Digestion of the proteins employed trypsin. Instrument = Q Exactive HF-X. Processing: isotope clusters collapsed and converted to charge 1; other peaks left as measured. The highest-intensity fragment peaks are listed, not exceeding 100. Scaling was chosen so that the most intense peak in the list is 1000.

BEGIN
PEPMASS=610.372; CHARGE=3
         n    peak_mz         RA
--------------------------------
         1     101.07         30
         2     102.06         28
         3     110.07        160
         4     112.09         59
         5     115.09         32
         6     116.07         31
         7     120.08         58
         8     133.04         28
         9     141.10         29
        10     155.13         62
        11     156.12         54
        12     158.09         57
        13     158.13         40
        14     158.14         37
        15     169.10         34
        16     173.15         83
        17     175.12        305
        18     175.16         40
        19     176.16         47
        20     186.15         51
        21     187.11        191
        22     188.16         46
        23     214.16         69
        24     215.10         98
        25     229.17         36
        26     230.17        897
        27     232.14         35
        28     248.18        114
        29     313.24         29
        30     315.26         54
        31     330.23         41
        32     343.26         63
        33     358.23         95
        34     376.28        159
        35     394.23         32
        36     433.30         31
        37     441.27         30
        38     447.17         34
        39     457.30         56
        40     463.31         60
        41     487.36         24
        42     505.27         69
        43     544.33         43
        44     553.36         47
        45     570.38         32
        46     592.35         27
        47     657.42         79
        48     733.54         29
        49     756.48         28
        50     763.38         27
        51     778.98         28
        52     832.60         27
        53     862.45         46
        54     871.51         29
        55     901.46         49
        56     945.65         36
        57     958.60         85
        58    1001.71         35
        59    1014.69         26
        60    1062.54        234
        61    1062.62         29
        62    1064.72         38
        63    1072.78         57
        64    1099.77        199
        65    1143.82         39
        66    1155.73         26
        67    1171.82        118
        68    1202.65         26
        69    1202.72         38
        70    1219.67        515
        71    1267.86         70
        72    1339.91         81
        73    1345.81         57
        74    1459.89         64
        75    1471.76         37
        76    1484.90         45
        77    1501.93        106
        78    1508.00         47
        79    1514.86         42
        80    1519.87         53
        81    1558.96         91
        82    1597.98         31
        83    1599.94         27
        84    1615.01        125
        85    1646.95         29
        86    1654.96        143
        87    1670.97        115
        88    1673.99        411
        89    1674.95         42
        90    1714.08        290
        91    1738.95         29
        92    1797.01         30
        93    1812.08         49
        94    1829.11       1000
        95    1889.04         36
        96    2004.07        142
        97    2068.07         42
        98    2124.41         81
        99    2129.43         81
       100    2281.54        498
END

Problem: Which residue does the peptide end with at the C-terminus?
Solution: R, that is, arginine.

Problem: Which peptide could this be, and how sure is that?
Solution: DVIGK[+229.1629]ELQK[+229.1629]QGR (0.99)

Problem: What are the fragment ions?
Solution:
imm Q	101.07
imm E	102.06
imm R-NH3	112.09
y1-NH3	158.09
y1	175.12
a2	187.11
b2	215.10
whole tag	230.17
y2	232.14
y7 2+	544.33
b6	871.51
y6	958.60
y9-NH3	1484.90
y9	1501.93
b10	1597.98
y10	1615.01
y11	1714.08
p	1829.11

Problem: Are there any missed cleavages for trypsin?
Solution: 2; cleavage was missed after K5 and K9.

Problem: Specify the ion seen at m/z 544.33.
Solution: m/z 544.33 corresponds to y7 2+, i.e. the last 7 residues (ELQKQGR), charge 2+.

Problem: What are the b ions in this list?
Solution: b2, b6 and b10.

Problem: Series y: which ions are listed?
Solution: y1, y2, y6, y7, y9, y10 and y11.